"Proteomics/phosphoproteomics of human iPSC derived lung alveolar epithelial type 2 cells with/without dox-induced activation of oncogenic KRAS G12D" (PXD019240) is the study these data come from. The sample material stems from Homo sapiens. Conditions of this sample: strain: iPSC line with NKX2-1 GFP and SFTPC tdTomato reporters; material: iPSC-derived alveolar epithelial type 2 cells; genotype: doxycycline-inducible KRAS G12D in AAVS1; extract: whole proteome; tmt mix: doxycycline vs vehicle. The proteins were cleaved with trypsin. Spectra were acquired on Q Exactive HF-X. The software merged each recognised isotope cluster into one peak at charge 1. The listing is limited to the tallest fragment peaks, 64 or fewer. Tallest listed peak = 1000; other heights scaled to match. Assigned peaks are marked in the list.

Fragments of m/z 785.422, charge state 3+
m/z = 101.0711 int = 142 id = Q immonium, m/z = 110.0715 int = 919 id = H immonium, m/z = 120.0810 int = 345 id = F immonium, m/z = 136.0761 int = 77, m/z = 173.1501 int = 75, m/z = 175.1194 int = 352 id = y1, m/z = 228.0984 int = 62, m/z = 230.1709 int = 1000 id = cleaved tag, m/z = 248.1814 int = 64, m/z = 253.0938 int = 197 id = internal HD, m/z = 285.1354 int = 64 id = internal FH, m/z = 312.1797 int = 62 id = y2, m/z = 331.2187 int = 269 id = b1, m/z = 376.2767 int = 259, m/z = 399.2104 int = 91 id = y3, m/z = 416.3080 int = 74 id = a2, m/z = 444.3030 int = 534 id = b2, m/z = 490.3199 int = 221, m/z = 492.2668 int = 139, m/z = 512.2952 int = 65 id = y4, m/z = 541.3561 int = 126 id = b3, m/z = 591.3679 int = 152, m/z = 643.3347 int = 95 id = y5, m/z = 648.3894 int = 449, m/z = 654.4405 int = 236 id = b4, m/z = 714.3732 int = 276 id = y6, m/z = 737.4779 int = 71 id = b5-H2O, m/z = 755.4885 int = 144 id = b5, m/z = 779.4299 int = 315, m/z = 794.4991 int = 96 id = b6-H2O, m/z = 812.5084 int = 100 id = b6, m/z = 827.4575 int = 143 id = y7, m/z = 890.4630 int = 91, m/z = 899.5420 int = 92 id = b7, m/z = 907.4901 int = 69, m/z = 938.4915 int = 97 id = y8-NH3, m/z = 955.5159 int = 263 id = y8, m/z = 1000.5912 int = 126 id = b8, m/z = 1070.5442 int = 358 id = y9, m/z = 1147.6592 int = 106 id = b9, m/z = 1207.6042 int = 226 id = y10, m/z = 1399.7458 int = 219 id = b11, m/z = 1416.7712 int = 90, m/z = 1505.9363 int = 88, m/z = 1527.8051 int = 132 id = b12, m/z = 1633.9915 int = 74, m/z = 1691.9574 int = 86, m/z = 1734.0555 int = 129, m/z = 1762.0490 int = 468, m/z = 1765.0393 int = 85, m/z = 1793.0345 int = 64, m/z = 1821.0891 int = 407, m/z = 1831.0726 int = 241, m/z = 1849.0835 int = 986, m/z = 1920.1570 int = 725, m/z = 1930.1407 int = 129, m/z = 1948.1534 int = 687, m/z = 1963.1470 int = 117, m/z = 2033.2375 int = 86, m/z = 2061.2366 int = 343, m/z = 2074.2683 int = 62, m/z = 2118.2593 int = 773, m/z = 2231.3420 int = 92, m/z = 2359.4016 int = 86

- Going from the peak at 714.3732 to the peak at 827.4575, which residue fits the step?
  Gap of 113.0843 observed, consistent with residue mass 113.0841 for leucine or isoleucine (L/I).

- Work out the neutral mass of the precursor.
  It comes to 2353.244 Da, via (m/z − 1.00728) × 3.

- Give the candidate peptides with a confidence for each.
  (tmt)-TLPLTGSTFHDQIAMLSHR (prob. 99%)